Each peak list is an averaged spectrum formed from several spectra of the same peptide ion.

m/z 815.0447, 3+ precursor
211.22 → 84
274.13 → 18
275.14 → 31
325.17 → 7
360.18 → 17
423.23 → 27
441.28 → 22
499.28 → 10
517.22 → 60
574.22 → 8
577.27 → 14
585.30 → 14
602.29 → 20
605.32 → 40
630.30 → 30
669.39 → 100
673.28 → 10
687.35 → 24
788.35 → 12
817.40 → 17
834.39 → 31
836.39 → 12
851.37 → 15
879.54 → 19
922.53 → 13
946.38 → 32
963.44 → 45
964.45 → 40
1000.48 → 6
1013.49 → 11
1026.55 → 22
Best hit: IC[Carbamidomethyl]NELGFEYQYPDPLVM[Oxidation]PLE
Match probability: 90%
PTMs: carbamidomethylation on C2 and oxidation on M17 | Molecular formula: C111H163N23O35S2 | Explained intensity: 53% | Bond coverage: 7 of 19 | Protein: Protein YeeZ (yeeZ, P0AD12) | Protein positions: 255-274 | Species: Escherichia coli | Stretches of unproven order: I1-C2, N3-E4, Y9-Y11, P12-E20
What each peak is: 274.13 -> b2 | 360.18 -> a3 | 499.28 -> b4-H2O | 517.22 -> b4 | 602.29 -> a5 | 630.30 -> b5 | 669.39 -> b6-H2O | 687.35 -> b6 | 817.40 -> b7-NH3 | 834.39 -> b7 | 946.38 -> b8-NH3 | 963.44 -> b8 | 1026.55 -> y9

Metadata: This one is from Escherichia coli. Method used for fragmentation: HCD. Expect fragment mass errors of up to 0.5 m/z.